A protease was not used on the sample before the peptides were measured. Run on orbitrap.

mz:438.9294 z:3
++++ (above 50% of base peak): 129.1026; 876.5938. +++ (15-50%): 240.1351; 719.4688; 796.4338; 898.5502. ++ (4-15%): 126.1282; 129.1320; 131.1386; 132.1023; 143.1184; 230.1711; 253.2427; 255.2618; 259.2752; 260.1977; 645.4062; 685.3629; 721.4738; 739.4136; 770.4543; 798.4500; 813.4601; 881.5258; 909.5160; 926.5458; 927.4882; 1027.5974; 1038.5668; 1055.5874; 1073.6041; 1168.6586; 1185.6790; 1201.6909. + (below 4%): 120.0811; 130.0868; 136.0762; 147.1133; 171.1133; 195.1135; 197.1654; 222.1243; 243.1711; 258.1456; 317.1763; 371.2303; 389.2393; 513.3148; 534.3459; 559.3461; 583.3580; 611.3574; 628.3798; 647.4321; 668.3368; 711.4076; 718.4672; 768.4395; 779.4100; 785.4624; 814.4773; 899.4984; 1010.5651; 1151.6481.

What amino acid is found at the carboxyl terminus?
That is leucine or isoleucine (L/I).

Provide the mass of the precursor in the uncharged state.
1313.766 Da, i.e. (m/z − 1.00728) × 3.

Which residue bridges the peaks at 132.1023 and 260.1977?
Gap 128.0954: lysine (K), residue mass 128.0950.

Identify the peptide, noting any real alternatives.
KLRETQGIEKL (almost certain, 99%)

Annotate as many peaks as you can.
* 132.1023 = y1
* 243.1711 = y2-NH3
* 260.1977 = y2
* 371.2303 = y3-H2O
* 389.2393 = y3
* 559.3461 = y5
* 611.3574 = b5-NH3
* 628.3798 = b5
* 739.4136 = b6-NH3
* 785.4624 = a7
* 796.4338 = b7-NH3
* 813.4601 = b7
* 898.5502 = a8
* 909.5160 = b8-NH3
* 926.5458 = b8
* 1027.5974 = a9
* 1038.5668 = b9-NH3
* 1055.5874 = b9
* 1073.6041 = y9

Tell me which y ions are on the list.
y1, y2, y3, y5 and y9.

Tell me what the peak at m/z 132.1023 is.
At m/z 132.1023 the ion is y1, which denotes the last residue (L), charge 1+.

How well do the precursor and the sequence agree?
The error is -0.2 ppm relative to the theoretical m/z of 438.9295.

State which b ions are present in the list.
b5, b7, b8 and b9.